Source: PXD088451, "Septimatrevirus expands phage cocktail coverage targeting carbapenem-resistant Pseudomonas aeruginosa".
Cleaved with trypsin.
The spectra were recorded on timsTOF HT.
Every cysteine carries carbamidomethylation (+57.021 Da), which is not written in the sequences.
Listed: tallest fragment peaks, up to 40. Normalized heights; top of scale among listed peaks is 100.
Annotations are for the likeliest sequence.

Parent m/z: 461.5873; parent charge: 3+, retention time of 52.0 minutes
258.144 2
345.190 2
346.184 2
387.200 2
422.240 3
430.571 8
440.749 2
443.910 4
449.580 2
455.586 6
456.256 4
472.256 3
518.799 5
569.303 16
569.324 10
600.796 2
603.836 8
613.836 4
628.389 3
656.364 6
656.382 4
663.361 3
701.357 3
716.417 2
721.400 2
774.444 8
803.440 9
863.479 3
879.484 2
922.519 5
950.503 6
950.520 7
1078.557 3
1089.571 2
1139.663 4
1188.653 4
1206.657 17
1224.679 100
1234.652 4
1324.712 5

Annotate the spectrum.
- 422.24: y3
- 569.30: y4
- 440.75: y7^2
- 518.80: y8^2
- 569.32: y9^2
- 1224.68: y10
- 663.36: y11^2
- 701.36: b7
- 258.14: y2-NH3
- 1206.66: y10-H2O
- 603.84: y10-H2O^2
- 472.26: b9-H2O^2
- 455.59: p-H2O^3
- 345.19: STR internal
- 456.26: TRPT internal

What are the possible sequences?
GTSTRPTIFFQK [very strong]